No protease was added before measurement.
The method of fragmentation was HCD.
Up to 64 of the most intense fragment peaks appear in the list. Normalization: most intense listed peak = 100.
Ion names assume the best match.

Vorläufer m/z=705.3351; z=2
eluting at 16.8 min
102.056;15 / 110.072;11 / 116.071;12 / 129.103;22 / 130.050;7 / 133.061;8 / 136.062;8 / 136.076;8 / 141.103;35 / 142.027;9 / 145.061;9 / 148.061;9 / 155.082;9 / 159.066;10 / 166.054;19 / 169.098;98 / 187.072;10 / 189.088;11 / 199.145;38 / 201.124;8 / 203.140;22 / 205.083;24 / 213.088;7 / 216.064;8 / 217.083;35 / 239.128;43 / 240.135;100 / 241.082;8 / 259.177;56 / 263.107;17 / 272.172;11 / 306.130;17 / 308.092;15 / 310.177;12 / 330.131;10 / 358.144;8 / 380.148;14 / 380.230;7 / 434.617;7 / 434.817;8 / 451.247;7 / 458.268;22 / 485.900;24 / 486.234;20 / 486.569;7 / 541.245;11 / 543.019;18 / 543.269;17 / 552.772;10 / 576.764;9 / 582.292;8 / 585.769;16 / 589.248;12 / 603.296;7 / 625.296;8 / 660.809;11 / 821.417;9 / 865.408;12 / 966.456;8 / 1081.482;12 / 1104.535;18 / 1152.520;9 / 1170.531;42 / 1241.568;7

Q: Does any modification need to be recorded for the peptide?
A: No, none.

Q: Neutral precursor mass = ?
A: 1408.656 Da, from (m/z − 1.00728) × 2.

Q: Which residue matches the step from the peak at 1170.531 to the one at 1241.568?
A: That is a gap of 71.037, so it matches alanine (A) (residue mass 71.037).

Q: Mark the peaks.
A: 205.083 y2; 306.130 y3; 589.248 y6; 1170.531 y12; 585.769 y12++; 1241.568 y13; 169.098 b2; 240.135 b3; 821.417 b9; 1104.535 b12; 552.772 b12++; 603.296 b13++; 660.809 b14++; 187.072 y2-H2O; 1152.520 y12-H2O; 576.764 y12-H2O++; 141.103 a2; 155.082 internal PG; 189.088 internal TD-CO; 217.083 internal TD; 380.230 internal PGPK; 582.292 internal PGPKDS; 102.056 imm E

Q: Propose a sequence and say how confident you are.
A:
1. PAAPGPKDSPGETDA, probability 99%

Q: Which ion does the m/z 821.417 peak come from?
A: mz=821.417; ion=b9; description=the first 9 residues (PAAPGPKDS), charge 1+

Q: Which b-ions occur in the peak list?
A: b2, b3, b9, b12, b13 and b14.

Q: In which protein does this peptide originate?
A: Glutaminase kidney isoform, mitochondrial (Gls, D3Z7P3), residues 105 to 119.

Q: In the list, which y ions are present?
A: y2, y3, y6, y12 and y13.